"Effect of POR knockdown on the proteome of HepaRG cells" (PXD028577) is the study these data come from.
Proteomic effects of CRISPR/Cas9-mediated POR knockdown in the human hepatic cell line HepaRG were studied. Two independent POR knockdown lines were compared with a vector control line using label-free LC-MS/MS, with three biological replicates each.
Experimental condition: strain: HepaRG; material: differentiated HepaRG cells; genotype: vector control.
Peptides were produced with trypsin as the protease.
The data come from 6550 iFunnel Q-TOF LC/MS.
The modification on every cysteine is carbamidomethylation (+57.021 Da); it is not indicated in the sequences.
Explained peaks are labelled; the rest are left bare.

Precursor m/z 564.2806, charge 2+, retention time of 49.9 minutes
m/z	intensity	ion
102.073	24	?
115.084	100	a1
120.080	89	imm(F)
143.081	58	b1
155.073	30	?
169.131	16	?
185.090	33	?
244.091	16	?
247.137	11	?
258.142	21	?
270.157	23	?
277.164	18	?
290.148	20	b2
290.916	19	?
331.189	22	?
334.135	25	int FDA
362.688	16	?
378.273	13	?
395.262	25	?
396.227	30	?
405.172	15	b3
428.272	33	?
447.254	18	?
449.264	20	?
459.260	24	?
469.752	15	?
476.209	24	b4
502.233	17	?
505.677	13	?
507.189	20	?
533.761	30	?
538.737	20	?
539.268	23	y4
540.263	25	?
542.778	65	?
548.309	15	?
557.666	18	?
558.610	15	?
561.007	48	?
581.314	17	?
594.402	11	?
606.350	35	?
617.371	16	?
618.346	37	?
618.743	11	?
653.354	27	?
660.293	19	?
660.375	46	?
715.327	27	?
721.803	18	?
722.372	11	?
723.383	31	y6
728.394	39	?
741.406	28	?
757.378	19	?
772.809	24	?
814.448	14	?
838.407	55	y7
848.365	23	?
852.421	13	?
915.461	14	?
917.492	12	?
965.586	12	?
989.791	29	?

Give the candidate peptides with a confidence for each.
(+43.01)-VFDAIMNFK (confidence 0.85)